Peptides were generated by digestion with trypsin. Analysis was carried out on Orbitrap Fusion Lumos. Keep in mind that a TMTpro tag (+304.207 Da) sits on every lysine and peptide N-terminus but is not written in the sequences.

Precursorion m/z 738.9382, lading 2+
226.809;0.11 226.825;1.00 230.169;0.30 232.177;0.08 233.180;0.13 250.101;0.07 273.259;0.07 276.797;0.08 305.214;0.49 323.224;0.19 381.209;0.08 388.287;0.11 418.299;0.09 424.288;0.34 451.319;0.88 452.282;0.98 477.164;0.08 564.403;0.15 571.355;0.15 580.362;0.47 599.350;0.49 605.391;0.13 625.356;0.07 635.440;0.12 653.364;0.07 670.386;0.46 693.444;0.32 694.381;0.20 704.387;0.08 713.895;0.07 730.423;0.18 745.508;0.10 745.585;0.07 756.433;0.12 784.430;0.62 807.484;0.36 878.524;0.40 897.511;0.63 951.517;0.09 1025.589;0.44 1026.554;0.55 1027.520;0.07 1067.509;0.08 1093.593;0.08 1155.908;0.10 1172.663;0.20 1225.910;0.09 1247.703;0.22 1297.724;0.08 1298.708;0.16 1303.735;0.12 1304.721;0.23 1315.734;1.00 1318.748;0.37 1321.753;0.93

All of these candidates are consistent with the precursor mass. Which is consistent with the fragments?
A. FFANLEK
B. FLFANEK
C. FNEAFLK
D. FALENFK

FFANLEK, listed as A. Count of matched b and y ions: 12 for A, 6 for B, 5 for C and 4 for D.

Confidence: 0.99
Marked peaks: {"305.214": "tag ion", "424.288": "a1", "451.319": "y1", "452.282": "b1", "571.355": "a2", "580.362": "y2", "599.350": "b2", "670.386": "b3", "693.444": "y3", "730.423": "prec-NH3(2+)", "756.433": "a4", "784.430": "b4", "807.484": "y4", "878.524": "y5", "897.511": "b5", "1025.589": "y6", "1026.554": "b6"}